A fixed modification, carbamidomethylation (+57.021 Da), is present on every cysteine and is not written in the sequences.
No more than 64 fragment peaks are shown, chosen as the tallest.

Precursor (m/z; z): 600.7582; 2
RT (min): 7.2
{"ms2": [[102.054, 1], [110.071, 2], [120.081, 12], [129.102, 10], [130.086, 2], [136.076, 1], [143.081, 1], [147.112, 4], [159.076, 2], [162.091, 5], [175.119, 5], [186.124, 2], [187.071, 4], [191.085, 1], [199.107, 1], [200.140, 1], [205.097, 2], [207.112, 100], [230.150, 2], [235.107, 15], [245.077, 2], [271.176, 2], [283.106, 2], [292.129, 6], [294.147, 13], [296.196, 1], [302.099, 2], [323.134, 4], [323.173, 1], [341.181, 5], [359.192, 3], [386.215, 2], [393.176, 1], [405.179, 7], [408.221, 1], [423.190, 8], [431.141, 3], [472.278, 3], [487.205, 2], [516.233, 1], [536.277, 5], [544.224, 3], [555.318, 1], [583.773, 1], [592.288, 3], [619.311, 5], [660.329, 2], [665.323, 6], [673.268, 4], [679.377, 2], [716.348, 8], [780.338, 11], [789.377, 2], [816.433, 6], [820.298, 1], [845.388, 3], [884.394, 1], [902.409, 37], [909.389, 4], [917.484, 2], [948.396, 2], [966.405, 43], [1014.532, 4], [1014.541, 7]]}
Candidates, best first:
1) SFGEDEIEM[Oxidation]K | almost certain, 99%
Mods: oxidation on M9
Chemical formula: C50H77N11O21S
Precursor mass error: +0.2 ppm
Explained intensity: 78%
Bonds covered: 7 of 9
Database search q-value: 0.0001
Neutral mass: 1199.502 Da
Residues whose order the peaks leave open: S1-F2, D5-E6
Ion assignments: 147.11 is y1, 294.15 is y2, 423.19 is y3, 536.28 is y4, 780.34 is y6, 909.39 is y7, 966.41 is y8, 235.11 is b2, 292.13 is b3, 129.10 is y1-H2O, 130.09 is y1-NH3, 230.15 is y2-CH4SO, 359.19 is y3-CH4SO, 405.18 is y3-H2O, 472.28 is y4-CH4SO, 716.35 is y6-CH4SO, 845.39 is y7-CH4SO, 902.41 is y8-CH4SO, 948.40 is y8-H2O, 207.11 is a2, 159.08 is int. GE-CO, 187.07 is int. GE, 205.10 is int. FG, 245.08 is int. ED, 302.10 is int. GED, 431.14 is int. GEDE, 487.21 is int. EDEI, 102.05 is imm. E, 120.08 is imm. F

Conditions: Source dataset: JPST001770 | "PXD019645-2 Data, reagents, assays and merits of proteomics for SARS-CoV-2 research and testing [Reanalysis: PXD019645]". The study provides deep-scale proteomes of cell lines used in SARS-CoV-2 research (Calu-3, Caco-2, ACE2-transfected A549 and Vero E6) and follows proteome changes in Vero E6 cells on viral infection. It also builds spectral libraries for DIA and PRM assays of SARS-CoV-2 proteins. The digestion used trypsin. MS used: Orbitrap Fusion Lumos.